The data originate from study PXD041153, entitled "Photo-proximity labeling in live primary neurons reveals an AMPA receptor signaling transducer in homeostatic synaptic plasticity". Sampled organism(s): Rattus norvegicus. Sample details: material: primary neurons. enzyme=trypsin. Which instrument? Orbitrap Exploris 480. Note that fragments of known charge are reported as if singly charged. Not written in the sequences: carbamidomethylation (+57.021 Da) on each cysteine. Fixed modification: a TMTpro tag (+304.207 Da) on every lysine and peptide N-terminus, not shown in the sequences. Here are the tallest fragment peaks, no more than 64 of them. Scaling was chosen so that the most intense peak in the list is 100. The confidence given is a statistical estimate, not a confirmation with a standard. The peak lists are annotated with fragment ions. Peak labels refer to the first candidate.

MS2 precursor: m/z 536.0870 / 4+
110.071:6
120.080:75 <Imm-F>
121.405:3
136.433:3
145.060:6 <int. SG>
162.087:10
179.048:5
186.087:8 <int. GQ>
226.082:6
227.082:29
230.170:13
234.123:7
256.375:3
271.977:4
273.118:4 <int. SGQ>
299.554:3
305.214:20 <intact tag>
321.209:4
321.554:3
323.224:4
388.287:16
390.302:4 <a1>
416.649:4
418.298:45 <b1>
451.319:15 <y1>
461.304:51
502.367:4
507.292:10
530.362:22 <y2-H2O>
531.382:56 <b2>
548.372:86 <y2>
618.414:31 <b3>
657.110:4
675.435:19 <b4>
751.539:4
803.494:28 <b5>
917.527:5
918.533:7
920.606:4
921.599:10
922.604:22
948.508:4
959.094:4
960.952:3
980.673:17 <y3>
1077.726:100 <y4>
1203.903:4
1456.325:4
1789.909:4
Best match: IISGQNFPKPK (99%)
Modifications: only the fixed ones
Elemental formula: C81[13C]21H168N18[15N]6O24
Monoisotopic mass: 2140.3190 Da
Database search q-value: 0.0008
Precursor neutral mass: 2140.319 Da
Order taken from the database: N6-F7